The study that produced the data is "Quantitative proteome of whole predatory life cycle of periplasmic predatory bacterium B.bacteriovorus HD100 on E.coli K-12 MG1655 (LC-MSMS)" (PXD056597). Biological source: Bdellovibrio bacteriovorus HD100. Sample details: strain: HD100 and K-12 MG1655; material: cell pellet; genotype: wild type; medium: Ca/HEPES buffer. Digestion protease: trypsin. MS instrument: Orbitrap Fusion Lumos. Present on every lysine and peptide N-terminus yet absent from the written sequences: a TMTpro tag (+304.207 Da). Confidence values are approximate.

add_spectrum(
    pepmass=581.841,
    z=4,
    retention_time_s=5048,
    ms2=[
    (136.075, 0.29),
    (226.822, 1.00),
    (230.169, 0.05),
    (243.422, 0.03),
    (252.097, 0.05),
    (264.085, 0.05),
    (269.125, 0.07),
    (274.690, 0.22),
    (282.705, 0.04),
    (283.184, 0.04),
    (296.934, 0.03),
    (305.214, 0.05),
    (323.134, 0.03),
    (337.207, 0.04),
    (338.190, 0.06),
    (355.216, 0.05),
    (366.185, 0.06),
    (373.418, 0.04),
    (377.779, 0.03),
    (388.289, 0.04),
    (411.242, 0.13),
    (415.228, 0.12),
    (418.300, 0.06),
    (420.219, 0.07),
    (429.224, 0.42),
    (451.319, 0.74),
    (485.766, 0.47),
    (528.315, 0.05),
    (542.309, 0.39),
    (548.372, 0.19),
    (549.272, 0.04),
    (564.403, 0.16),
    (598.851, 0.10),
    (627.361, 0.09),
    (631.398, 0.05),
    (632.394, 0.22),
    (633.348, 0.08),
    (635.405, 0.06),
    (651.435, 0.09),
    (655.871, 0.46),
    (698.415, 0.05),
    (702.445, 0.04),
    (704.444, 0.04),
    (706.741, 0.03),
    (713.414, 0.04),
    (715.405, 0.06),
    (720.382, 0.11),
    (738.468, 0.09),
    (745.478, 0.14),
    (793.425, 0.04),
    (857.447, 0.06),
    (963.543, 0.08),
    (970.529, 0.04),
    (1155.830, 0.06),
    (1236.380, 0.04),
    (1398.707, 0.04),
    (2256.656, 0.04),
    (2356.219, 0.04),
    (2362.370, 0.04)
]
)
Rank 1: NVDSHLLLGGLYSSLK (very strong, 99%)
Molecular formula: C93[13C]14H176N22[15N]4O30
Matched intensity: 51%
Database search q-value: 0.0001
Organism: Bdellovibrio bacteriovorus
Precursor neutral mass: 2323.335 Da
What each peak is: y1 451.32; b6^2 485.77; b10^2 655.87; b5^2 429.22; b7^2 542.31; Imm-Y 136.08; y2 564.40; b4 720.38; b8^2 598.85; b9^2 627.36; y3 651.44; y4 738.47; b3 633.35; b5-H2O^2 420.22; b5 857.45; intact tag 305.21; b6 970.53; y2^2 282.71